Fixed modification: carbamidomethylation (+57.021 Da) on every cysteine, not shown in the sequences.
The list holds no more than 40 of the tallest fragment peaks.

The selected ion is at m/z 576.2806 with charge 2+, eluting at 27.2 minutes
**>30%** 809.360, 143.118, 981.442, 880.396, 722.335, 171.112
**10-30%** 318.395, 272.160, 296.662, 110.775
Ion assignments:
722.34,y6
809.36,y7 +S
880.40,y8 +A
981.44,y9 +T
171.11,b2 +GI
272.16,b3 +T
143.12,a2
Proposed peptide: GITASSTTEER, fairly confident, 90%
Modified residues: none
Elemental formula: C45H78N14O21
Monoisotopic mass: 1150.5466 Da
Error: +0.0 ppm
Explained intensity: 86%
Cleavage: one end was not made by the enzyme
Order not shown by the fragments: G1-I2, S6-R11

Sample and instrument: Protein digestion was performed with trypsin. The measurements used Q Exactive as the mass spectrometer and HCD for fragmentation.